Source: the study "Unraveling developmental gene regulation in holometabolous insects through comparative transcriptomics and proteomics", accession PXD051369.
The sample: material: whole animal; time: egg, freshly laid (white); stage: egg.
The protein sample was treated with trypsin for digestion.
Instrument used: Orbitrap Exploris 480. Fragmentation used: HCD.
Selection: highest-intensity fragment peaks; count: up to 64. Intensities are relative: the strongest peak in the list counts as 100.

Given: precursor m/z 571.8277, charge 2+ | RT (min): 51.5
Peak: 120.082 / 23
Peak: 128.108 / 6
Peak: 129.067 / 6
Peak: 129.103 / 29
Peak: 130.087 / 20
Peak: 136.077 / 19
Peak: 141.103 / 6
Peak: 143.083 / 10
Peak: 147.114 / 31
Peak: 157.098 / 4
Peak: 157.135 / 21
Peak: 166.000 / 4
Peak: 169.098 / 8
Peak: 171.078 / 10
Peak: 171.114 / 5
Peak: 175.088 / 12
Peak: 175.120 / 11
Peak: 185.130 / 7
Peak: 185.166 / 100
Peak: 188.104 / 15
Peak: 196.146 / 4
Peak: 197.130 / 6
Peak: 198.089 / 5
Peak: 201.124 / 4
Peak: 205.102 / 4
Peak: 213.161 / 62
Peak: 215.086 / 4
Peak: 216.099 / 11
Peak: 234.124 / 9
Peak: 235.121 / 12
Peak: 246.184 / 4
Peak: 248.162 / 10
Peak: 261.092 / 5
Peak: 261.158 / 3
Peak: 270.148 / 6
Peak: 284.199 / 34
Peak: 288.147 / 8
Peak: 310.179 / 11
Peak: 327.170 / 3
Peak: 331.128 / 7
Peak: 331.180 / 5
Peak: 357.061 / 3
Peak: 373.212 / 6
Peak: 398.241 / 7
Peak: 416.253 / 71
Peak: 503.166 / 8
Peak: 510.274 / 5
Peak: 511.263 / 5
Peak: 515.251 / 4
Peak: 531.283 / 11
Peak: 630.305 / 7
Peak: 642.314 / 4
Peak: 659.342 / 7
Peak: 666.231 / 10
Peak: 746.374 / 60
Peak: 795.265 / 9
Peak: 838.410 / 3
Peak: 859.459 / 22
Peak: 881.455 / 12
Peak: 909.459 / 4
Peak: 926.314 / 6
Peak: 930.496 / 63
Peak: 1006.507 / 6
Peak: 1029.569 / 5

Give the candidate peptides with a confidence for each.
LVAISQDPATK (prob. 99%)

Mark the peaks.
129.103 [y1-H2O], 130.087 [y1-NH3], 141.103 [internal PA-CO], 147.114 [y1], 157.135 [internal AI-CO], 169.098 [internal PA], 171.114 [internal VA], 185.130 [internal AI], 185.166 [a2], 188.104 [internal SQ-CO], 198.089 [internal SQ-H2O], 201.124 [internal IS], 213.161 [b2], 216.099 [internal SQ], 248.162 [y2], 270.148 [internal PAT], 284.199 [b3], 331.128 [internal SQD], 398.241 [y4-H2O], 416.253 [y4], 531.283 [y5], 642.314 [y6-NH3], 659.342 [y6], 746.374 [y7], 859.459 [y8], 930.496 [y9], 1029.569 [y10]

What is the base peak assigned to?
The signal at m/z 185.166 is annotated a2: the first 2 residues (LV), charge 1+, minus CO.

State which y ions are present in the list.
y1, y2, y4, y5, y6, y7, y8, y9 and y10.